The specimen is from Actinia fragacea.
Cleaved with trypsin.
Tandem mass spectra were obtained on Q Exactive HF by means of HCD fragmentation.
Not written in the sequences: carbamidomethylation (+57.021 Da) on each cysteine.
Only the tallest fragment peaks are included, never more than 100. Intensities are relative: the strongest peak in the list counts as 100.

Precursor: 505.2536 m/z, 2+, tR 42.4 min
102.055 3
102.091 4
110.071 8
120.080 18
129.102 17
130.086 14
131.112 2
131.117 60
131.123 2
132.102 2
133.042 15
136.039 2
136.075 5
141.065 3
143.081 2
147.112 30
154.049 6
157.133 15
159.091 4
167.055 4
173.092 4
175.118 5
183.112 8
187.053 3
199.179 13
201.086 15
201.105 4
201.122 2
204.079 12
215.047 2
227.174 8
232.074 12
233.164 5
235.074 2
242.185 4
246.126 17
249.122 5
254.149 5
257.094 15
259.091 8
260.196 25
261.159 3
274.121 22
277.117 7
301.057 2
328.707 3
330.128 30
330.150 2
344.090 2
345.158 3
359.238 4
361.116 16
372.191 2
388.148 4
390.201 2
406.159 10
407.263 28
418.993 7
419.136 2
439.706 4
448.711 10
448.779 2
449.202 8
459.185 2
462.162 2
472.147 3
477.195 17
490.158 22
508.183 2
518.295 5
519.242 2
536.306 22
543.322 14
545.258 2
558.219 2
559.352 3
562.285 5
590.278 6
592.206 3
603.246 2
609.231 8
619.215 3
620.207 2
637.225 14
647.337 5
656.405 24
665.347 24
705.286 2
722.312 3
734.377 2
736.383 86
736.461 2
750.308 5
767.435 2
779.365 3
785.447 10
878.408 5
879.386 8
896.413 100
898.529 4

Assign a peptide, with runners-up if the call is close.
  ICAEEFLK [high, 99%]

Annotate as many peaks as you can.
147.112 y1, 260.196 y2, 407.263 y3, 536.306 y4, 665.347 y5, 736.383 y6, 896.413 y7, 448.711 y7 2+, 274.121 b2, 345.158 b3, 603.246 b5, 750.308 b6, 129.102 y1-H2O, 130.086 y1-NH3, 242.185 y2-H2O, 518.295 y4-H2O, 647.337 y5-H2O, 878.408 y7-H2O, 879.386 y7-NH3, 439.706 y7-H2O 2+, 246.126 a2, 722.312 a6, 173.092 int. AE-CO, 201.086 int. AE, 204.079 int. CA-CO, 232.074 int. CA, 233.164 int. FL-CO, 249.122 int. EF-CO, 259.091 int. EE, 261.159 int. FL, 277.117 int. EF, 330.128 int. AEE, 361.116 int. CAE, 372.191 int. EFL-H2O, 388.148 int. EEF-H2O, 390.201 int. EFL, 406.159 int. EEF, 477.195 int. AEEF, 490.158 int. CAEE, 519.242 int. EEFL, 102.055 imm. E, 120.080 imm. F, 133.042 imm. C(cam)